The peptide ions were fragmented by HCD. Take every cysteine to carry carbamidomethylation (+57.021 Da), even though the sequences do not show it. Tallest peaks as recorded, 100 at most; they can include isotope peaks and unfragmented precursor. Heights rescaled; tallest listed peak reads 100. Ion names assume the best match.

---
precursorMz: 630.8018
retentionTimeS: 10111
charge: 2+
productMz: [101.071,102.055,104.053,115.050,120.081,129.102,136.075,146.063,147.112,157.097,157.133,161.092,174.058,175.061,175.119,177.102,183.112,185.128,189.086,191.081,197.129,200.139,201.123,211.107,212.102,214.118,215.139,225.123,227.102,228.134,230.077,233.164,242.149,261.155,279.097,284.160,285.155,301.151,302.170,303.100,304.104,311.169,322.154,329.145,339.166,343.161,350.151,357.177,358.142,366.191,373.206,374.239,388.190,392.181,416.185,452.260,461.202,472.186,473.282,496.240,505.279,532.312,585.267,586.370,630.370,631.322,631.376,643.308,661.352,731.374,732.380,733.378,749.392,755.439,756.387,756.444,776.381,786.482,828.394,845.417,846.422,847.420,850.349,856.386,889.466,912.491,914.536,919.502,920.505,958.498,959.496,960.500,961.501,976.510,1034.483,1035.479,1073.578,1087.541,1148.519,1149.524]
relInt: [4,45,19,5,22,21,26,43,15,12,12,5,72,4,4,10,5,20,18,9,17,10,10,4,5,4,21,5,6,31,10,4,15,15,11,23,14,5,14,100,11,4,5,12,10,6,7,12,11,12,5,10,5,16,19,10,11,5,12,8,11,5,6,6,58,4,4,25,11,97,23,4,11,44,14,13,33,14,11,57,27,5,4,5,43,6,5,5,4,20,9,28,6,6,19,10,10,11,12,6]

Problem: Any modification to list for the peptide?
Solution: Yes. Modification entry: acetylation on the N-terminus.

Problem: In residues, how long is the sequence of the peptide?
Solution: 10 residues in total.

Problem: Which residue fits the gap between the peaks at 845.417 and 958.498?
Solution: Peak-to-peak difference 113.081; matches leucine or isoleucine (L/I), residue mass 113.084.

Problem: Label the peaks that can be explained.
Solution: 303.100 b2 | 731.374 y6 | 174.058 b1 | 845.417 y7 | 102.055 E immonium | 146.063 a1 | 846.422 y7 iso1 | 732.380 y6 iso1 | 129.102 y1-H2O | 958.498 y8 | 416.185 b3 | 104.053 M immonium | 147.112 y1 | 261.155 y2 | 366.191 y6^2 | 357.177 int(EIN) | 304.104 b2 iso1 | 828.394 y7-NH3 | 505.279 y4 | 358.142 int(PEM) | 1087.541 y9 | 374.239 y3 | 339.166 int(EIN-H2O) | 959.496 y8 iso1 | 585.267 int(PEMLN) | 388.190 a3 | 847.420 y7 iso2 | 472.186 int(NPEM) | 733.378 y6 iso2 | 175.061 b1 iso1

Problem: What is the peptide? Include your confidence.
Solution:
* (+42.01)-MEINPEMLNK	very high

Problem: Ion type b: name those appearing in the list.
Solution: b1, b2 and b3.

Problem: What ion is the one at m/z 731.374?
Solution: Peak m/z 731.374 -> y6: the last 6 residues (PEMLNK), charge 1+.

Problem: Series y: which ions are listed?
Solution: y1, y2, y3, y4, y6, y7, y8 and y9.

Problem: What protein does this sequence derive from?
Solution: Ubiquitin carboxyl-terminal hydrolase isozyme L1 (UCHL1, P09936), residues 6 to 15.